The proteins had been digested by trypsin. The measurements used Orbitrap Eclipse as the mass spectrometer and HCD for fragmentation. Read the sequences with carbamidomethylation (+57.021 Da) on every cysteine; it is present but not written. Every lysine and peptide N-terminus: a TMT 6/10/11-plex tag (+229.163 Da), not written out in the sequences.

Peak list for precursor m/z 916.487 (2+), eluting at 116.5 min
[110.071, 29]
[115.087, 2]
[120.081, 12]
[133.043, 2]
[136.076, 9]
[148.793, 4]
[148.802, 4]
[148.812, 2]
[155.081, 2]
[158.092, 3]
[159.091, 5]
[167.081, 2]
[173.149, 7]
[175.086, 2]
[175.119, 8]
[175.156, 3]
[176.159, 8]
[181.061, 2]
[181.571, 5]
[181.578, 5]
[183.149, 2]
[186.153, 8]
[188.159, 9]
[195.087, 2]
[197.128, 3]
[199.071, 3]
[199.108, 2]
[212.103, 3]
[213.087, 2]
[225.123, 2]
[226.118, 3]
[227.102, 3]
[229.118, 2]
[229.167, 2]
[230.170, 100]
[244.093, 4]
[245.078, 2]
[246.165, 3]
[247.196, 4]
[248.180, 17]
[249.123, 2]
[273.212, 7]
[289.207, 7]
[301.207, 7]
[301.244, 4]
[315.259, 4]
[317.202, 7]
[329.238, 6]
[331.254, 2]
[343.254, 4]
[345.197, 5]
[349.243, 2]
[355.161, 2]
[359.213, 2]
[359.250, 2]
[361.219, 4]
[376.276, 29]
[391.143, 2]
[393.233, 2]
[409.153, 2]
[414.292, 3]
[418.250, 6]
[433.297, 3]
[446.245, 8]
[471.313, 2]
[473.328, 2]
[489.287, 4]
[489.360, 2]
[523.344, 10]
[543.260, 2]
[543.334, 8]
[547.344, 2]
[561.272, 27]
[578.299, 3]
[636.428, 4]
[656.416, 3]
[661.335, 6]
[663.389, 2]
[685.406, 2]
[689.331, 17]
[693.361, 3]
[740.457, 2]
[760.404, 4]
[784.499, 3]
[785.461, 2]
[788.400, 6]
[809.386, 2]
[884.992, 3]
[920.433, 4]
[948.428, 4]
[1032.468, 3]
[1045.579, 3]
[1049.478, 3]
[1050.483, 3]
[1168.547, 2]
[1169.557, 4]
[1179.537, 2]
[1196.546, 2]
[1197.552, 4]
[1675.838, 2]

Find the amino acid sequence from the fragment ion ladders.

The 2+ precursor ion, m/z 916.487, has neutral mass 1830.959 Da.

y ladder, starting at 19.018 for water plus a proton, read from the C-terminus:
y1 376.276: +357.258 = K(+229.16)
y2 523.344: +147.068 = F
y3 636.428: +113.084 = L/I
Step from the last y ion to MH+: 1195.54 = unidentified residues

b ladder, starting at 1.007 for a proton, read from the N-terminus:
b1 317.202: +316.195 = S with the terminal +229.16
b2 446.245: +129.043 = E
b3 561.272: +115.027 = D
b4 689.331: +128.059 = Q
b5 788.400: +99.069 = V
b6 948.428: +160.028 = C(+57.02)
b7 1049.478: +101.050 = T
b8 1196.546: +147.068 = F
Gap from the last b ion to MH+ - H2O: 617.41 = unidentified residues

For the matched peptide, SEDQVCTFLFK, the calculated mass is 1830.959 Da. Note that the steps do not separate L from I.

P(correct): 0.99
Peak annotations:
  120.081 immonium F
  133.043 immonium C(cam)
  230.170 cleaved tag
  289.207 a1
  317.202 b1
  359.250 y1-NH3
  376.276 y1
  391.143 int(CTF-H2O)
  409.153 int(CTF)
  418.250 a2
  446.245 b2
  523.344 y2
  543.260 b3-H2O
  561.272 b3
  636.428 y3
  661.335 a4
  689.331 b4
  760.404 a5
  788.400 b5
  920.433 a6
  948.428 b6
  1049.478 b7
  1050.483 b7 M+1
  1168.547 a8
  1196.546 b8